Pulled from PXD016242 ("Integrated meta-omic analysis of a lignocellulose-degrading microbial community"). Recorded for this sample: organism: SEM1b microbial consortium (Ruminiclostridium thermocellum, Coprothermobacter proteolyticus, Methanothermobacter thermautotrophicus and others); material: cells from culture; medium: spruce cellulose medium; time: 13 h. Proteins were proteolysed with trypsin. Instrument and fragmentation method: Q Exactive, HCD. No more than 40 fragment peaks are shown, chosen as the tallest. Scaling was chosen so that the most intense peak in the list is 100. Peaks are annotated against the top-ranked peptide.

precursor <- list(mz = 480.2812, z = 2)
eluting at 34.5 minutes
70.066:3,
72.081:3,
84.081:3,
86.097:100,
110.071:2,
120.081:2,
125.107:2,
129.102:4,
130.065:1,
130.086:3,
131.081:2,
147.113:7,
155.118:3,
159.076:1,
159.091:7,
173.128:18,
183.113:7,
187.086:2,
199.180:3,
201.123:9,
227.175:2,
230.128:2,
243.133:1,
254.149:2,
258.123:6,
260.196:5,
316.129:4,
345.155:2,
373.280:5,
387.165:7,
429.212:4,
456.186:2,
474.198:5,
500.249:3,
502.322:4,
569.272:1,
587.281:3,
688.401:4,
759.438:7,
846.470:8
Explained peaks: 147.113 is y1; 260.196 is y2; 373.280 is y3; 502.322 is y4; 688.401 is y5; 759.438 is y6; 846.470 is y7; 201.123 is b2; 587.281 is b5; 129.102 is y1-H2O; 130.086 is y1-NH3; 183.113 is b2-H2O; 254.149 is b3-H2O; 569.272 is b5-H2O; 173.128 is a2; 131.081 is int(SA-CO); 159.076 is int(SA); 199.180 is int(LL-CO); 227.175 is int(LL); 230.128 is int(AW-CO); 243.133 is int(EL); 258.123 is int(AW); 316.129 is int(WE); 345.155 is int(SAW); 387.165 is int(AWE); 429.212 is int(WEL); 474.198 is int(SAWE); 500.249 is int(AWEL); 84.081 is K-NH3 immonium; 86.097 is L/I immonium; 159.091 is W immonium
Leading candidate: LSAWELLK (99%)
PTMs: none | Chemical formula: C46H74N10O12 | Calculated monoisotopic mass: 958.5488 Da | Intensity explained: 93% | Measured neutral mass: 958.548 Da